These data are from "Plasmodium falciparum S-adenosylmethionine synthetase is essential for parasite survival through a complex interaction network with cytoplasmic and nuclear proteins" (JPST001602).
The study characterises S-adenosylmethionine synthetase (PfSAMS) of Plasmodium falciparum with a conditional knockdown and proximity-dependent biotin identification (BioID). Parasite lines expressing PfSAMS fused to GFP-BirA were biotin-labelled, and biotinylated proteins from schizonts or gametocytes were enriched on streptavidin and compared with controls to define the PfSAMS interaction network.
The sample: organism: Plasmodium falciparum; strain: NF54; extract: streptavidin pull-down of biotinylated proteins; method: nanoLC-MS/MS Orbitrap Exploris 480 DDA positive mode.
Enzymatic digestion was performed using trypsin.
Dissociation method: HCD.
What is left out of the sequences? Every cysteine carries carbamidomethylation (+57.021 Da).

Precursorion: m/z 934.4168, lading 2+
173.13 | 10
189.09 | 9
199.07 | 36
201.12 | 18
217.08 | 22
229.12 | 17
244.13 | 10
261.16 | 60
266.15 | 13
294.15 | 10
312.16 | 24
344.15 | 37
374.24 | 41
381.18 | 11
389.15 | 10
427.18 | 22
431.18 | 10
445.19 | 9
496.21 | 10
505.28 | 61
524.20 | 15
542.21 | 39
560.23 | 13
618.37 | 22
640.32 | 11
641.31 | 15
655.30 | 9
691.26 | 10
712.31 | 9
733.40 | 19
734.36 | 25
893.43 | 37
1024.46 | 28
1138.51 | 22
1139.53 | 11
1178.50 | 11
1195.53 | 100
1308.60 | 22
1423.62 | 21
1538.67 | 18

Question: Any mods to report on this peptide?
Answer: None to report.

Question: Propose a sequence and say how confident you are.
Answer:
- ESLDDLGNMCDIMLNK	very high

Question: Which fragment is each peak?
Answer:
261.16 → y2 +NK
374.24 → y3 +L
505.28 → y4 +M
618.37 → y5 +I
733.40 → y6 +D
893.43 → y7 +C
1024.46 → y8 +M
1138.51 → y9 +N
1195.53 → y10 +G
1308.60 → y11 +L
1538.67 → y13 +DD
217.08 → b2 +ES
445.19 → b4 +LD
560.23 → b5 +D
244.13 → y2-NH3
1178.50 → y10-NH3
199.07 → b2-H2O
312.16 → b3-H2O
427.18 → b4-H2O
542.21 → b5-H2O
655.30 → b6-H2O
189.09 → a2
173.13 → int SL-CO
201.12 → int SL
229.12 → int LD
344.15 → int LDD
389.15 → int CDI
431.18 → int SLDD

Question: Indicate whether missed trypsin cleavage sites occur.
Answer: No missed sites.

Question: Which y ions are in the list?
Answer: y2, y3, y4, y5, y6, y7, y8, y9, y10, y11 and y13.

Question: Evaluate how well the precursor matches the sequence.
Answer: The error is +1.5 ppm relative to the theoretical m/z of 934.4154.